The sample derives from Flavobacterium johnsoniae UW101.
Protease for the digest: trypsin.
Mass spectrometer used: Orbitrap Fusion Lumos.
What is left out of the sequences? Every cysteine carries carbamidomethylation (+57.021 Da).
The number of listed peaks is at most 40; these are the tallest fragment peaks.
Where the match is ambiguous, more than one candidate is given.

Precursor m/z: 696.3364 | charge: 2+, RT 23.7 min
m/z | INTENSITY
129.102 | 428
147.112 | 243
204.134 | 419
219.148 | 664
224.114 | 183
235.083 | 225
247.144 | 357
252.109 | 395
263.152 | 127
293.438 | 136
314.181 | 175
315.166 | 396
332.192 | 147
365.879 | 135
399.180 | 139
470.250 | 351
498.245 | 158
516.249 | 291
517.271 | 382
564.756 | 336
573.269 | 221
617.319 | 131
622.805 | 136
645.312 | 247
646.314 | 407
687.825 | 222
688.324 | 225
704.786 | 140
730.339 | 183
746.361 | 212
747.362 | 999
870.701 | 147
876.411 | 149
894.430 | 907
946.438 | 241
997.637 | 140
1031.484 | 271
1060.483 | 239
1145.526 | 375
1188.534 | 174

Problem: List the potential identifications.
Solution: FVNHFTEANQGK
Match confidence: 0.99

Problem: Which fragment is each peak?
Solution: 129.102 -> y1-H2O | 147.112 -> y1 | 204.134 -> y2 | 219.148 -> a2 | 224.114 -> internal NH-CO | 247.144 -> b2 | 252.109 -> internal NH | 314.181 -> y3-H2O | 315.166 -> y3-NH3 | 332.192 -> y3 | 399.180 -> internal NHF | 470.250 -> a4 | 498.245 -> b4 | 516.249 -> y9++ | 517.271 -> y5 | 564.756 -> y10-NH3++ | 573.269 -> y10++ | 617.319 -> a5 | 622.805 -> y11++ | 645.312 -> b5 | 646.314 -> y6 | 687.825 -> p-NH3++ | 688.324 -> p-NH3++ isotope | 730.339 -> y7-NH3 | 746.361 -> b6 | 747.362 -> y7 | 894.430 -> y8 | 946.438 -> b8 | 1031.484 -> y9 | 1060.483 -> b9 | 1145.526 -> y10 | 1188.534 -> b10

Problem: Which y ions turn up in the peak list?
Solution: y1, y2, y3, y5, y6, y7, y8, y9, y10 and y11.

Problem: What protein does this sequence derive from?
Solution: Uncharacterized protein with a von Willebrand factor type A (VWA) domain-like protein (Fjoh_4337, A5FBS6), residues 335 to 346.

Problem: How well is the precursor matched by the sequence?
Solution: That is an error of -3.4 ppm, since the calculated m/z is 696.3388.

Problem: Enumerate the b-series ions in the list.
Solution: b2, b4, b5, b6, b8, b9 and b10.